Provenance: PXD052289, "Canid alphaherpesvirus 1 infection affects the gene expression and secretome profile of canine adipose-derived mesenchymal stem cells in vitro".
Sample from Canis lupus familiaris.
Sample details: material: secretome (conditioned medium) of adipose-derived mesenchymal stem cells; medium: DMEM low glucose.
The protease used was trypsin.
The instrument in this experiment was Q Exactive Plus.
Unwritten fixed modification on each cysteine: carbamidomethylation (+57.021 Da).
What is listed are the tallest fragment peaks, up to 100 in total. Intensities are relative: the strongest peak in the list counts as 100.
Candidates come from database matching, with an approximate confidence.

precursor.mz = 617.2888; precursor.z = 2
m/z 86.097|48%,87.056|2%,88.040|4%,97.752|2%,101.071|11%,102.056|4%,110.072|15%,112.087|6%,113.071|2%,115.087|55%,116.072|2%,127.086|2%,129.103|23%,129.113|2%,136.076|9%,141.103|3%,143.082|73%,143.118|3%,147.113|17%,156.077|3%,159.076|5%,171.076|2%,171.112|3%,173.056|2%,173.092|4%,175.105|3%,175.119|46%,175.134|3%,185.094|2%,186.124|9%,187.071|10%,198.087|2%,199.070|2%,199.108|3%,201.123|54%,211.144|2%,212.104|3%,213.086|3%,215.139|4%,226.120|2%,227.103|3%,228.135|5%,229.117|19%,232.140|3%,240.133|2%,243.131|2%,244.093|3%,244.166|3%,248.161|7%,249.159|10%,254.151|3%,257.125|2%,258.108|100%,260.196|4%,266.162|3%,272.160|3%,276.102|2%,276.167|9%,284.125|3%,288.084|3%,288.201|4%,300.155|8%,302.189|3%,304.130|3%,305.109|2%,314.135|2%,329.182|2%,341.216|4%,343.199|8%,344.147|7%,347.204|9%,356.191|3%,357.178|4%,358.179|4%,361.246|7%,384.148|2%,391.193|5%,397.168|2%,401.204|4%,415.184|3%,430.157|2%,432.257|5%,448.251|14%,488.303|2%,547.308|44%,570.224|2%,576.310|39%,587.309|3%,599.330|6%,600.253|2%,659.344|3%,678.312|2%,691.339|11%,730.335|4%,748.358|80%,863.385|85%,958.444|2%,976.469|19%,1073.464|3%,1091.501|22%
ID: AADLDGDQTATR
Assignment confidence: 99%
Calculated monoisotopic mass: 1232.5633 Da
Intensity explained: 70%
Bond coverage: 10 of 11
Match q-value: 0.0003
Observed mass: 1232.563 Da
Peak assignments: 175.119 = y1 | 276.167 = y2 | 347.204 = y3 | 448.251 = y4 | 576.310 = y5 | 691.339 = y6 | 748.358 = y7 | 863.385 = y8 | 976.469 = y9 | 1091.501 = y10 | 143.082 = b2 | 258.108 = b3 | 115.087 = a2 | 159.076 = internal AD-CO | 173.056 = internal DG | 173.092 = internal TA | 187.071 = internal AD | 201.123 = internal DL-CO | 229.117 = internal DL | 244.093 = internal DQ | 288.084 = internal DGD | 300.155 = internal ADL | 344.147 = internal DLD | 415.184 = internal ADLD | 86.097 = L/I immonium | 88.040 = D immonium | 101.071 = Q immonium | 112.087 = R-NH3 immonium | 129.113 = R immonium